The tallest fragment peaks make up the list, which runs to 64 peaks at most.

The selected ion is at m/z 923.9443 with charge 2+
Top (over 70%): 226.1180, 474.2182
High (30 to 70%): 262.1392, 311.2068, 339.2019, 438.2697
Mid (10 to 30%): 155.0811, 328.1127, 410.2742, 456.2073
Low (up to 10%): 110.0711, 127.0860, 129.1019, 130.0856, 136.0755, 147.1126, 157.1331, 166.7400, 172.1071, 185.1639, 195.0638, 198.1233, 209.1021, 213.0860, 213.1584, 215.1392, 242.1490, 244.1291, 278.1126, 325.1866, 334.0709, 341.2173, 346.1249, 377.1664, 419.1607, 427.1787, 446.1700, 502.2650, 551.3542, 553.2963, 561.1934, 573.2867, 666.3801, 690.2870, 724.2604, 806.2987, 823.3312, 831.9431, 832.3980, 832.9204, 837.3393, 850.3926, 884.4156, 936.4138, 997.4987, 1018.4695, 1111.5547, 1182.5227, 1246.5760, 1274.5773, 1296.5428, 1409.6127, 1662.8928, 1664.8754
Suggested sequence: PGAIVIDC(+57.02)GIN(+0.98)YVPDDK, probability 99%
Modified residues: carbamidomethylation on C8 and deamidation on N11; Calculated mass: 1845.8819 Da; Share of listed intensity explained: 81%; Bonds covered: 11 of 16; Protein: C-1-tetrahydrofolate synthase, cytoplasmic (MTHFD1, P11586); Position in protein: 229-245; Taxon: Homo sapiens; Neutral mass: 1845.874 Da; Order taken from the database: P1-G2, C8-Y12
Assignments:
- 127.0860: a2
- 129.1019: y1-H2O
- 130.0856: y1-NH3
- 136.0755: imm Y
- 147.1126: y1
- 155.0811: b2
- 185.1639: internal-IV-CO
- 198.1233: a3
- 213.0860: internal-PD
- 213.1584: internal-IV
- 226.1180: b3
- 242.1490: internal-GAI
- 244.1291: y2-H2O
- 262.1392: y2
- 311.2068: a4
- 328.1127: internal-PDD
- 339.2019: b4
- 341.2173: internal-GAIV
- 377.1664: y3
- 410.2742: a5
- 427.1787: internal-VPDD
- 438.2697: b5
- 446.1700: internal-IDC(+57.02)G
- 456.2073: y4-H2O
- 474.2182: y4
- 551.3542: b6
- 573.2867: y5
- 666.3801: b7
- 1296.5428: y11
- 1409.6127: y12

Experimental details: The sample analysed here came from Homo sapiens. Sample details: clinical group: histologically normal; time: adult; material: liver; extract: basic reversed-phase peptide fractionation; method: basic reversed-phase fractionation, LTQ Orbitrap Velos; fraction: 11. For digestion, trypsin was used. The fragments were produced by HCD.